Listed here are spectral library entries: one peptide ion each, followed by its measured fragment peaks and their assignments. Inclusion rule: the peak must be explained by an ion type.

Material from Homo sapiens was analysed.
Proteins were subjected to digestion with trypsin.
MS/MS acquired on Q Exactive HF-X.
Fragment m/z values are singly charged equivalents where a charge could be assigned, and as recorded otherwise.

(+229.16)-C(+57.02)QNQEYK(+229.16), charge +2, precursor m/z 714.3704
230.170: 2761 <whole tag>
362.206: 541 <a1>
376.275: 876 <y1>
390.201: 873 <b1>
490.264: 228 <a2>
518.260: 444 <b2>
539.339: 1050 <y2>
604.309: 110 <a3>
632.304: 409 <b3>
668.382: 559 <y3>
732.367: 237 <a4>
760.362: 552 <b4>
779.416: 108 <y4-NH3>
796.439: 254 <y4>
861.408: 168 <a5>
889.403: 903 <b5>
910.486: 461 <y5>
1024.476: 103 <a6>
1038.541: 324 <y6>
1052.468: 376 <b6>
1427.735: 10000 <p>
Assignment confidence: confident

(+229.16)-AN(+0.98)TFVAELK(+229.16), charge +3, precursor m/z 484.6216
102.055: 1366 <immonium E>
120.081: 4453 <immonium F>
143.118: 379 <int VA-CO>
171.113: 317 <int VA>
173.092: 1045 <int AE-CO>
201.087: 1354 <int AE>
230.170: 4324 <whole tag>
273.212: 563 <a1>
301.207: 1357 <b1>
376.275: 10000 <y1>
416.234: 6992 <b2>
489.359: 6792 <y2>
499.271: 1454 <b3-H2O>
517.281: 5576 <b3>
600.392: 877 <y3-H2O>
618.402: 2581 <y3>
636.355: 2705 <a4>
646.339: 876 <b4-H2O>
664.350: 9448 <b4>
671.431: 224 <y4-H2O>
689.439: 3723 <y4>
735.422: 1049 <a5>
763.419: 2388 <b5>
834.454: 944 <b6>
963.498: 392 <b7>
Assignment confidence: confident

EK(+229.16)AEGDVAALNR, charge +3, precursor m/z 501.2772
102.055: 2558 <a1>
112.087: 1746 <immonium R-NH3>
158.092: 1264 <y1-NH3>
175.119: 10000 <y1>
230.170: 7815 <whole tag>
272.135: 1507 <y2-NH3>
402.250: 1099 <y3>
459.313: 1270 <a2>
469.298: 1265 <b2-H2O>
473.283: 3436 <y4>
487.308: 4671 <b2>
540.335: 1748 <b3-H2O>
544.320: 6900 <y5>
558.345: 1828 <b3>
643.387: 2029 <y6>
841.427: 1553 <b6-H2O>
Assignment confidence: confident

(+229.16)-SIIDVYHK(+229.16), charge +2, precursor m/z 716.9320
110.071: 2023 <immonium H>
136.076: 807 <immonium Y>
230.170: 10000 <whole tag>
317.202: 1675 <b1>
376.276: 4908 <y1>
402.291: 873 <a2>
430.287: 1854 <b2>
513.335: 2477 <y2>
543.371: 841 <b3>
658.399: 4632 <b4>
676.399: 1885 <y3>
757.468: 2155 <b5>
775.468: 1503 <y4>
890.495: 964 <y5>
920.533: 1449 <b6>
1003.579: 729 <y6>
1432.861: 8896 <p>
Assignment confidence: confident

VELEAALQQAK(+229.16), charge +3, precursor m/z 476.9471
101.071: 3408 <immonium Q>
102.055: 1290 <immonium E>
201.123: 4214 <a2>
229.118: 4314 <b2>
230.170: 7905 <whole tag>
272.124: 1633 <int EAA>
314.171: 2942 <int LEA>
376.276: 10000 <y1>
385.208: 1453 <int LEAA>
447.313: 9888 <y2>
557.361: 1433 <y3-H2O>
558.344: 3167 <y3-NH3>
575.372: 5874 <y3>
613.319: 1221 <b6>
685.420: 1471 <y4-H2O>
686.404: 2563 <y4-NH3>
703.431: 1455 <y4>
Assignment confidence: confident